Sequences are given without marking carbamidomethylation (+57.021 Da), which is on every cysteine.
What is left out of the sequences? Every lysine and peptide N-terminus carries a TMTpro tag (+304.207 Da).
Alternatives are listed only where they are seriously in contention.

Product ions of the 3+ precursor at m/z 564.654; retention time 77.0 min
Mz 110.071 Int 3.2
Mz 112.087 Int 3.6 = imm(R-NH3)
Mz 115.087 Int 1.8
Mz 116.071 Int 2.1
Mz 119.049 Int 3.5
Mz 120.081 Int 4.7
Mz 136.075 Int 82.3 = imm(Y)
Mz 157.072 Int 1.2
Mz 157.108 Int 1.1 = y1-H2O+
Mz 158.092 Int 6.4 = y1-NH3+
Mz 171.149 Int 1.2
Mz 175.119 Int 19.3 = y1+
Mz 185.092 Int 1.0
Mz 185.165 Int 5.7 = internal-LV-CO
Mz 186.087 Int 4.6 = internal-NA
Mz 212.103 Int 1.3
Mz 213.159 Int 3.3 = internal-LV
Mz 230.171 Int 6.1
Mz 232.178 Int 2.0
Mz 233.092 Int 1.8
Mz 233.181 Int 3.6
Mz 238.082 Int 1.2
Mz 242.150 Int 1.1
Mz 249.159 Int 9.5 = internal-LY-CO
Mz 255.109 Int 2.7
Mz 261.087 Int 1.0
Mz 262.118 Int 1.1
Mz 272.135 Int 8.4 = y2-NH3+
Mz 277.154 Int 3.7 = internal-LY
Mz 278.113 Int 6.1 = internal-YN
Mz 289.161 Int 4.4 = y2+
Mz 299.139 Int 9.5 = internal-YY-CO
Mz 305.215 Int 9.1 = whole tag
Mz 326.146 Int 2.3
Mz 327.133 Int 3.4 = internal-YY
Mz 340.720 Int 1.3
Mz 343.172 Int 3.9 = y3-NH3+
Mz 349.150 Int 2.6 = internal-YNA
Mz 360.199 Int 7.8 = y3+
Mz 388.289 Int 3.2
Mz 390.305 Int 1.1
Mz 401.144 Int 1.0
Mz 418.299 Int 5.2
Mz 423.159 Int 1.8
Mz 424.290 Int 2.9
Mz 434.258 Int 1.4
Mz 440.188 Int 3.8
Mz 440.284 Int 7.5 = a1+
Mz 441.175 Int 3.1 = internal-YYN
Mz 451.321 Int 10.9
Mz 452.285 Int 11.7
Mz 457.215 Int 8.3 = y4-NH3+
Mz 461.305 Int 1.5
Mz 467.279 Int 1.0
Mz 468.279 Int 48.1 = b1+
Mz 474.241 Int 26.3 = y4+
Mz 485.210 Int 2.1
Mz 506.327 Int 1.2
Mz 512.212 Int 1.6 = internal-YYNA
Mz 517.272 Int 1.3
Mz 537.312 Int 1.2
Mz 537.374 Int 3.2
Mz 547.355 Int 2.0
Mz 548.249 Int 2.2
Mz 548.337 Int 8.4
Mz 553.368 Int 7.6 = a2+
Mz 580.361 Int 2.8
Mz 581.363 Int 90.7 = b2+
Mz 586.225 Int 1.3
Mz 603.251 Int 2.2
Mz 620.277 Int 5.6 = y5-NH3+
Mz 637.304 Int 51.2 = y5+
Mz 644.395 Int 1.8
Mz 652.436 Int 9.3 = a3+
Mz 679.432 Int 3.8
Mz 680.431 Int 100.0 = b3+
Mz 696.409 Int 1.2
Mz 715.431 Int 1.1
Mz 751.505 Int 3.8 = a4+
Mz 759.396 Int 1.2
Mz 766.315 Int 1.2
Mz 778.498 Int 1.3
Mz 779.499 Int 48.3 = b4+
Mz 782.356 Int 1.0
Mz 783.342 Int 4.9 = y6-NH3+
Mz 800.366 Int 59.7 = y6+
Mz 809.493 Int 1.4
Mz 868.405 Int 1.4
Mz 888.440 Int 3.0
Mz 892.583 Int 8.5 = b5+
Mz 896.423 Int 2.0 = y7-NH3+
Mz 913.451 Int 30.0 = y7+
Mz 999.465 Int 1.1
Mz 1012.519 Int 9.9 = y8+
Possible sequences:
1) YLVVLYYNANR [0.99]
Formula: C74[13C]7H123N17[15N]2O20
Share of listed intensity explained: 84%
Taxon: Homo sapiens
Neutral mass: 1690.940 Da

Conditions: Taxon: Homo sapiens. The study extends TMTpro isobaric tagging to a 35-plex set by adding deuterium-containing reporter variants, normalising non-deuterated and deuterated channels as separate sub-plexes joined by a bridge channel. The approach was applied to compare protein expression between human cell lines and to a cysteine chemoproteomics experiment for compounds binding Pin1 cysteine-113. Sample conditions: material: cells. Digestion: trypsin. Fragmentation: HCD.